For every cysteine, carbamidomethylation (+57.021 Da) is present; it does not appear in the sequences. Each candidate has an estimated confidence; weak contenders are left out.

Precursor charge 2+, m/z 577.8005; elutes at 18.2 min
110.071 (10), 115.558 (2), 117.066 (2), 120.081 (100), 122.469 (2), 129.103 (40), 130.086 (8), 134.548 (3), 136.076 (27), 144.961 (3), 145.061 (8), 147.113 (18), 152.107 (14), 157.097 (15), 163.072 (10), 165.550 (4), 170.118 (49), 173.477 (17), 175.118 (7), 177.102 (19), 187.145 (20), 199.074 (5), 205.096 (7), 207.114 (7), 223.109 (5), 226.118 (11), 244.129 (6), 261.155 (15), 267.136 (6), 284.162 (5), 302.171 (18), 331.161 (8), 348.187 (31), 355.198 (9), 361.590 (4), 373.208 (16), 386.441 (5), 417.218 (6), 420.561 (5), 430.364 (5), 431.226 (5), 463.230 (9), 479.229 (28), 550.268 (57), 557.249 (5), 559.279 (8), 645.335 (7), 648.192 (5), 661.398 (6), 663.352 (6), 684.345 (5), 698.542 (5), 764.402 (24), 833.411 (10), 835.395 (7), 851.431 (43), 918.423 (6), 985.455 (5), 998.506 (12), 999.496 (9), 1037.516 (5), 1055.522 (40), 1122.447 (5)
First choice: VGFSK(+86.04)AMSNK, 90%
Modified residues: hydroxyisobutyrylation on K5
Calculated mass: 1153.5801 Da
Error: +5.5 ppm
Matched intensity: 63%
Measured neutral mass: 1153.586 Da
Order not shown by the fragments: none
Explained peaks: 120.081 imm. F, 550.268 y5, 851.431 y7, 129.103 a2, 1055.522 y9, 348.187 y3, 479.229 y4, 764.402 y6, 177.102 internal-GF-28, 147.113 y1, 302.171 internal-SK(+86.04), 373.208 internal-SK(+86.04)A, 157.097 b2, 261.155 y2, 998.506 y8, 833.411 y7-18, 355.198 internal-SK(+86.04)A-18, 130.086 y1-17, 331.161 y3-17, 205.096 internal-GF, 244.129 y2-17, 417.218 y7-18^2, 284.162 internal-SK(+86.04)-18, 1037.516 y9-18

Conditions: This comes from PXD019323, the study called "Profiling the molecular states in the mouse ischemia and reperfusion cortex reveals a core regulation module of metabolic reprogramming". Source species: Mus musculus. Protease: trypsin. Acquisition: HCD on Q Exactive Plus.